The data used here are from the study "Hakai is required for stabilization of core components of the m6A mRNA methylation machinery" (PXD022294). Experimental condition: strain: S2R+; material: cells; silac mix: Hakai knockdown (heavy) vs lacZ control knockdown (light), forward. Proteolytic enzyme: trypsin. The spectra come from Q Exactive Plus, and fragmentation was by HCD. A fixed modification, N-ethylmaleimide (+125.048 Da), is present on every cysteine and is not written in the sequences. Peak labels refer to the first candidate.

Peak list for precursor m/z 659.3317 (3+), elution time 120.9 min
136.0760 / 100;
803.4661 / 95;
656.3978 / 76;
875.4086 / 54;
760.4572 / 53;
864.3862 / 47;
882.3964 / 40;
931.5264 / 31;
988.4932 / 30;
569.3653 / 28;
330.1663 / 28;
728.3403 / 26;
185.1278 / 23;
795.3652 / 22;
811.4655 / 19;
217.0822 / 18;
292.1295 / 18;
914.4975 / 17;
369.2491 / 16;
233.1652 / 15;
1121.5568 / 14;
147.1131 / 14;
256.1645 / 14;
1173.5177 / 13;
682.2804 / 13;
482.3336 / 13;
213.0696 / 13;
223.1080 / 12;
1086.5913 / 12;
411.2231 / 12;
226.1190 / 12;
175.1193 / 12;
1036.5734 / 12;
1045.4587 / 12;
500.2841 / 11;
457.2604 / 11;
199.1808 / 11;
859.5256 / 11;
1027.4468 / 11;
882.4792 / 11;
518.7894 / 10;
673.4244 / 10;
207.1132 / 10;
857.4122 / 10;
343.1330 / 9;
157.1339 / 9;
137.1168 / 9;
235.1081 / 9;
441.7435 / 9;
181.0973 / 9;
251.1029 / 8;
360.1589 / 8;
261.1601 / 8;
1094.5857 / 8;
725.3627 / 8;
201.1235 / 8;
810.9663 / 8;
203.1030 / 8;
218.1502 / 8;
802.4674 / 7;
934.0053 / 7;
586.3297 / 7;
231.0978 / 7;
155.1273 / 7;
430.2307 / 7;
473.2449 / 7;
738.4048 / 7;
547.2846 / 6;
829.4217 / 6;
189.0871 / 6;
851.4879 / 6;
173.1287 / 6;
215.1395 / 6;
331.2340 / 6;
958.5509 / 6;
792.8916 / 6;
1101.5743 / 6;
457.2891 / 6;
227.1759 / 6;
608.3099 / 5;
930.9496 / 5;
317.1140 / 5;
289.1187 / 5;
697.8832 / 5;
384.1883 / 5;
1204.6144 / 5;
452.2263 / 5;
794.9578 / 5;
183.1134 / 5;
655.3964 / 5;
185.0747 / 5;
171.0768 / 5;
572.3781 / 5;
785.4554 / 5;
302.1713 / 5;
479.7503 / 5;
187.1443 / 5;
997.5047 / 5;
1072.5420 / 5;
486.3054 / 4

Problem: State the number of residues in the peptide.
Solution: It contains 18 residues.

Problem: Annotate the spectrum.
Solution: 185.13 y1 | 256.16 y2 | 369.25 y3 | 482.33 y4 | 569.37 y5 | 656.40 y6 | 803.47 y7 | 931.53 y8 | 1094.59 y9 | 452.23 b5 | 682.28 b7 | 795.37 b8 | 882.40 b9 | 1045.46 b10 | 1173.52 b11 | 785.46 y7-H2O | 914.50 y8-NH3 | 457.26 y8-H2O(2+) | 226.12 b3-H2O | 864.39 b9-H2O | 1027.45 b10-H2O | 988.49 prec(2+) | 173.13 internal LS-CO | 183.11 internal LS-H2O | 199.18 internal LL-CO | 201.12 internal LS | 207.11 internal FS-CO | 223.11 internal SY-CO | 227.18 internal LL | 235.11 internal FS | 251.10 internal SY | 292.13 internal YQ | 136.08 imm(Y)

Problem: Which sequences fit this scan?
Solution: GVSHADDLSYQFSSLLAR(+10)
Confidence in the match: confident, 99%